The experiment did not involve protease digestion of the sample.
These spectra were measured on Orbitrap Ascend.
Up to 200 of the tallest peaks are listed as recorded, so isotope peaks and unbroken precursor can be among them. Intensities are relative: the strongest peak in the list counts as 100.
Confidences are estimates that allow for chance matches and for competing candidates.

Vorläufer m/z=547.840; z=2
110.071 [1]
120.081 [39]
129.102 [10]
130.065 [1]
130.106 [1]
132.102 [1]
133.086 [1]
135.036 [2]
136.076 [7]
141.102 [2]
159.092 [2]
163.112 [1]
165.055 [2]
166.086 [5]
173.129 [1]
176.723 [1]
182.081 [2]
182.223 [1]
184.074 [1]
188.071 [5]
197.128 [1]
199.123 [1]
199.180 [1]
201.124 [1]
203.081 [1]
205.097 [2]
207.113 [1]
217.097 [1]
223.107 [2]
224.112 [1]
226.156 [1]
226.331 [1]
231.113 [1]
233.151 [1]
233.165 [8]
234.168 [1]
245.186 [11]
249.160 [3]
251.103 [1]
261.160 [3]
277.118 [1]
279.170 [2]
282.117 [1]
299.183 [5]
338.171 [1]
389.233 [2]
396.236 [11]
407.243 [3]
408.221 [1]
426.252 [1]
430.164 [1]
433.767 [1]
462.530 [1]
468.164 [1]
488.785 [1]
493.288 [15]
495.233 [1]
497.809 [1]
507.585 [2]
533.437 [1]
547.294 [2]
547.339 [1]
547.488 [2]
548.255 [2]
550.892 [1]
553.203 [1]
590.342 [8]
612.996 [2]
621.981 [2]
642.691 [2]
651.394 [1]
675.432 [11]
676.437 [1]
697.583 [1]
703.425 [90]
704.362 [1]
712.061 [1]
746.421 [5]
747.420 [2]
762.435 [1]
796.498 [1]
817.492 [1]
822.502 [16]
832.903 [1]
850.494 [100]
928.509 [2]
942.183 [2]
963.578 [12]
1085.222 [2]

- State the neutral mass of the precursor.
  Neutral mass: 1093.665 Da; formula: (m/z − 1.00728) × 2.

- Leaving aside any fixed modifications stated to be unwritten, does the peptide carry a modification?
  No modification to report.

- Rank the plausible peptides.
  RAAPPPLFLL
Assignment confidence: secure

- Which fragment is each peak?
  120.081 [imm. F]; 132.102 [y1]; 233.165 [LF-CO internal]; 234.168 [LF-CO internal isotope]; 245.186 [y2]; 261.160 [LF internal]; 299.183 [b3]; 396.236 [b4]; 493.288 [b5]; 590.342 [b6]; 675.432 [a7]; 676.437 [a7 isotope]; 703.425 [b7]; 796.498 [y7]; 822.502 [a8]; 850.494 [b8]; 963.578 [b9]

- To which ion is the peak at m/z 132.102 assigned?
  m/z 132.102 is identified as y1, representing the last residue (L), charge 1+.

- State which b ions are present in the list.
  b3, b4, b5, b6, b7, b8 and b9.

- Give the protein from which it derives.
  Lysosomal protective protein (CTSA, P10619), residues 3 to 12.